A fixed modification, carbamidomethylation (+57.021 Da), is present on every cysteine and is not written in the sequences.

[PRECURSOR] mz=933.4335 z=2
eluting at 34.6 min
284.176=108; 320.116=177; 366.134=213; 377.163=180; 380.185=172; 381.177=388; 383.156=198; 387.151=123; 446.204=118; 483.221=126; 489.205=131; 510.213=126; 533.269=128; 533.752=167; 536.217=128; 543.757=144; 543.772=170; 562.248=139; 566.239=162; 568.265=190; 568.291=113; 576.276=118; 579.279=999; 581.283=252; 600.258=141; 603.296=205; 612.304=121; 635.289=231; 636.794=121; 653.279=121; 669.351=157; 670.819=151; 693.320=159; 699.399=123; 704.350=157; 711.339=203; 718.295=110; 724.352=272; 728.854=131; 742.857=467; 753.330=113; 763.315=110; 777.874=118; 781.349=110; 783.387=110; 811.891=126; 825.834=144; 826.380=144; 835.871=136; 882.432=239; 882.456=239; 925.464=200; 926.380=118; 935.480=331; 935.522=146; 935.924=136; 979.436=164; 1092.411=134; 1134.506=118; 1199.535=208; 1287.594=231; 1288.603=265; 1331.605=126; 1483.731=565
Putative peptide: APSPSQVNTGFSNPVSNY - 80%
Fragment assignments: 383.156 -> y3, 579.279 -> y5, 693.320 -> y6, 1199.535 -> y11, 568.265 -> b6, 882.432 -> b9, 1287.594 -> b13, 1483.731 -> b15, 366.134 -> y3-NH3, 562.248 -> y5-NH3, 446.204 -> internal FSNP, 1288.603 -> b13 isotope

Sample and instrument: This sample is of Caulobacter vibrioides NA1000 origin. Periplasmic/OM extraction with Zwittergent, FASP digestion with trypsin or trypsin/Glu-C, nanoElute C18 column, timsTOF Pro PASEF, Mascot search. Recorded for this sample: strain: NA1000; medium: PYE. Proteolysis: trypsin. For these measurements the instrument was timsTOF Pro.